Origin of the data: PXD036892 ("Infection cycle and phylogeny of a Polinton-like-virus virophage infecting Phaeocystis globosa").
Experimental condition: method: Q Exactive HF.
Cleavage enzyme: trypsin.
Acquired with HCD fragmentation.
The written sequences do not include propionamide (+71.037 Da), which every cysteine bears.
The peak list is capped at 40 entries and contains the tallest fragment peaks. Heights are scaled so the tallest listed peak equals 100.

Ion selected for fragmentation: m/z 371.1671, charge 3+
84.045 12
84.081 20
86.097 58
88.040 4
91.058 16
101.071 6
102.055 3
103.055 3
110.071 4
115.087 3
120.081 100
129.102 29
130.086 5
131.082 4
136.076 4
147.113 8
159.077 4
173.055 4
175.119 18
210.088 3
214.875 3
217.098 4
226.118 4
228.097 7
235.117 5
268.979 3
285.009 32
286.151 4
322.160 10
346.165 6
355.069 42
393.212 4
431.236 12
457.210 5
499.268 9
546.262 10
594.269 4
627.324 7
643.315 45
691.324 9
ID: FDGTPHYM(+15.99)K (very high)
Modifications: oxidation on M8
Elemental formula: C50H70N12O15S
Calculated monoisotopic mass: 1110.4804 Da
Residues whose order the peaks leave open: F1-T4, Y7-M8
Fragment matches:
120.081 → F immonium
129.102 → y1-H2O
84.081 → K-NH3 immonium
691.324 → y5
147.113 → y1
627.324 → y5-CH4SO
346.165 → y5++
130.086 → y1-NH3
457.210 → y3
136.076 → Y immonium
88.040 → D immonium
110.071 → H immonium
594.269 → y4
393.212 → y3-CH4SO